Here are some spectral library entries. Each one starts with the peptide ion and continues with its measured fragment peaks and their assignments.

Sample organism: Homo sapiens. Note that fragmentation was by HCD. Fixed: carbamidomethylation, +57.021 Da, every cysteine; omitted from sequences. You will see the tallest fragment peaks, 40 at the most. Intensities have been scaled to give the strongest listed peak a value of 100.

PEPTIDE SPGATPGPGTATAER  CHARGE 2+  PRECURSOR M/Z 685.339
[155.082, 9],
[157.098, 16] a2+,
[175.119, 9] y1+,
[185.092, 13] b2+,
[224.103, 4] b3-H2O+,
[226.119, 15] internal-PGA,
[242.114, 26] b3+,
[285.156, 14] a4+,
[295.141, 6] b4-H2O+,
[309.157, 9] internal-PGPG,
[313.151, 20] b4+,
[327.167, 6] internal-PGAT,
[352.165, 4],
[361.151, 5],
[369.180, 4],
[378.177, 11],
[386.205, 7] a5+,
[396.188, 20] b5-H2O+,
[401.707, 12] y8++,
[414.199, 16] b5+,
[478.744, 19] y10++,
[479.251, 6],
[529.276, 6],
[547.292, 4],
[641.838, 4],
[705.373, 4],
[802.355, 4],
[802.432, 13],
[859.374, 6],
[859.457, 16],
[939.495, 5],
[956.361, 7],
[956.420, 43],
[956.519, 100],
[956.603, 6],
[1057.463, 6],
[1057.576, 11],
[1128.620, 4],
[1185.512, 5],
[1185.651, 8]
Confidence: 99%

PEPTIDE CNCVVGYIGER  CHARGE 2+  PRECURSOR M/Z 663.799
[120.080, 7],
[129.102, 19],
[133.043, 37] a1+,
[136.075, 13] immonium Y,
[147.076, 8],
[147.112, 9],
[158.092, 6] y1-NH3+,
[175.119, 24] y1+,
[184.071, 11],
[201.087, 15],
[228.133, 7],
[230.059, 26],
[232.111, 14] internal-CV-CO,
[246.180, 6],
[258.053, 22] b2-NH3+,
[260.104, 6] internal-CV,
[275.080, 43] b2+,
[292.106, 9],
[327.074, 10],
[344.101, 24],
[361.181, 18] y3+,
[398.147, 10],
[417.264, 6],
[418.082, 10] b3-NH3+,
[426.142, 7],
[435.111, 39] b3+,
[443.169, 22],
[474.268, 12] y4+,
[489.157, 9],
[507.270, 33],
[534.176, 7] b4+,
[569.329, 24],
[637.330, 10] y5+,
[647.305, 12],
[655.293, 4],
[694.349, 100] y6+,
[793.418, 98] y7+,
[892.486, 40] y8+,
[1013.531, 8],
[1052.510, 42] y9+
Confidence: 99%

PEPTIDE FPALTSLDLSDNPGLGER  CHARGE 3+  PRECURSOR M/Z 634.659
[120.081, 15] immonium F,
[155.081, 8] internal-PG,
[166.086, 8],
[169.097, 13] internal-PA,
[175.119, 20] y1+,
[201.123, 9] internal-SL,
[203.066, 7] internal-SD,
[217.133, 11] a2+,
[229.118, 5] internal-LD,
[230.076, 7] internal-DN,
[245.128, 12] b2+,
[282.181, 10] internal-PAL,
[314.674, 56] y6++,
[316.161, 10],
[317.110, 5] internal-SDN,
[354.669, 26],
[361.182, 28] y3+,
[365.217, 6],
[383.228, 7] internal-PALT,
[401.254, 7] a4+,
[417.198, 5] internal-TSLD,
[429.249, 9] b4+,
[474.266, 18] y4+,
[512.280, 4],
[530.292, 9] b5+,
[531.288, 46] y5+,
[599.317, 6] b6-H2O+,
[603.294, 6],
[611.318, 4] y6-NH3+,
[617.326, 7] b6+,
[628.340, 100] y6+,
[697.360, 9],
[698.368, 10],
[742.383, 22] y7+,
[845.438, 48] b8+,
[857.409, 16] y8+,
[927.412, 7] y9-NH3+,
[944.440, 15] y9+,
[1023.475, 5],
[1160.576, 4] b11+
Confidence: 99%

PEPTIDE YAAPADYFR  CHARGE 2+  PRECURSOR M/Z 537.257
[119.050, 2],
[120.081, 2] immonium F,
[136.076, 57] immonium Y,
[141.102, 11] internal-AP-CO,
[149.045, 5],
[167.055, 11],
[168.056, 1],
[169.097, 8] internal-AP,
[175.119, 9] y1+,
[207.113, 58] a2+,
[223.063, 1],
[235.108, 75] b2+,
[239.095, 6],
[281.052, 5],
[284.125, 7] internal-PAD,
[299.062, 50],
[301.059, 11],
[306.144, 8] b3+,
[322.189, 3] y2+,
[344.977, 5],
[359.029, 5],
[384.637, 2],
[384.688, 51] y6++,
[415.038, 12],
[417.036, 7],
[419.193, 3],
[420.206, 7] y7++,
[447.189, 1] internal-PADY,
[485.251, 26] y3+,
[504.111, 2],
[505.108, 2],
[600.278, 19] y4+,
[671.315, 34] y5+,
[751.343, 4] y6-NH3+,
[768.368, 100] y6+,
[821.389, 2] y7-H2O+,
[822.387, 3],
[839.405, 41] y7+,
[869.402, 4],
[910.444, 18] y8+
Confidence: 99%

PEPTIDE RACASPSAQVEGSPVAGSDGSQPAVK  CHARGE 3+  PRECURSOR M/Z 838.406
[129.102, 24] y1-H2O+,
[130.086, 18] y1-NH3+,
[147.112, 36] y1+,
[169.133, 74] internal-PV-CO,
[175.118, 27],
[197.129, 39] internal-PV,
[200.102, 17] internal-AQ,
[268.164, 29] internal-PVA,
[329.192, 31],
[384.185, 21] internal-PSAQ,
[392.183, 31] b8-H2O++,
[414.270, 100] y4+,
[465.213, 33] b9++,
[514.746, 21] b10++,
[546.245, 54] b5+,
[606.815, 52] y13++,
[607.308, 23],
[607.782, 19] b12++,
[686.382, 27] y7+,
[730.329, 32] b7+,
[733.389, 89],
[786.881, 17],
[790.419, 71],
[801.372, 59] b8+,
[821.424, 25],
[840.374, 43],
[888.426, 17],
[929.426, 80] b9+,
[931.413, 23],
[945.462, 84] y10+,
[1016.493, 80] y11+,
[1028.498, 35] b10+,
[1115.544, 20],
[1157.532, 34] b11+,
[1158.514, 17],
[1212.619, 74] y13+,
[1214.585, 24],
[1273.599, 28] a13+,
[1283.550, 18],
[1301.587, 66] b13+
Confidence: 99%